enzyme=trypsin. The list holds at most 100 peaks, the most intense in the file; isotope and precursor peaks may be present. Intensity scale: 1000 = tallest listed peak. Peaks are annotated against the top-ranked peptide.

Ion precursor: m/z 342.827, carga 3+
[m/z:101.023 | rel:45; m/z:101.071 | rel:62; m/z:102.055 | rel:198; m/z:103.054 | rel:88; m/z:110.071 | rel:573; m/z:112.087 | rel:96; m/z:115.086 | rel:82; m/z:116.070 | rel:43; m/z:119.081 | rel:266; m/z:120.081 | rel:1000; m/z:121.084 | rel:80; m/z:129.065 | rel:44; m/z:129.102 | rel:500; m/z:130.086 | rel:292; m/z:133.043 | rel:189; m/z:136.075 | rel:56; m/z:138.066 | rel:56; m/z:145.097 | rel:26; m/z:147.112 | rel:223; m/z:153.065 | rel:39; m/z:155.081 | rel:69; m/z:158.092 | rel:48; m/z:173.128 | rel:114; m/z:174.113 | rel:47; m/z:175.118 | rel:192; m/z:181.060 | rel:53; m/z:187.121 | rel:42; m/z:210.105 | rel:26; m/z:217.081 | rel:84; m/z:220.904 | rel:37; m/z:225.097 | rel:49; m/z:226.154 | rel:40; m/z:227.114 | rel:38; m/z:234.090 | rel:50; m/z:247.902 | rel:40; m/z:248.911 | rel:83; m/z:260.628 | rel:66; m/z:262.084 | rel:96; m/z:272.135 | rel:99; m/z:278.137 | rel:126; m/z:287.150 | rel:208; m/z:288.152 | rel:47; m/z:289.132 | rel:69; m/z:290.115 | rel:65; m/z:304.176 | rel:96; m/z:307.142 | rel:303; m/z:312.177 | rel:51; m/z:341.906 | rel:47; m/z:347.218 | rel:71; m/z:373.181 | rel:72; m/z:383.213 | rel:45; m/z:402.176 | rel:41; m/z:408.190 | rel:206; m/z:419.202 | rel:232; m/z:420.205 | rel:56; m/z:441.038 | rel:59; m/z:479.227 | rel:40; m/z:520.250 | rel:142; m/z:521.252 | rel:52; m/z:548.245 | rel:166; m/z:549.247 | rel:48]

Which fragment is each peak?
- 102.06: E immonium
- 112.09: R-NH3 immonium
- 120.08: F immonium
- 121.08: F immonium iso1
- 129.10: y1-H2O
- 130.09: y1-NH3
- 133.04: C(cam) immonium
- 147.11: y1
- 210.11: b3 2+
- 234.09: int TC[+57.0215]-CO
- 262.08: int TC[+57.0215]
- 272.14: int RD
- 287.15: b2-NH3
- 288.15: b2-NH3 iso1
- 289.13: y2-H2O
- 290.12: y2-NH3
- 304.18: b2
- 307.14: y2
- 402.18: b3-NH3
- 408.19: y3
- 419.20: b3
- 420.21: b3 iso1
- 479.23: y4
- 520.25: a4
- 521.25: a4 iso1
- 548.25: b4
- 549.25: b4 iso1

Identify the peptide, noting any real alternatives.
FRDEATC[+57.0215]K
Reliability: 99%

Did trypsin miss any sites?
1 (after R2).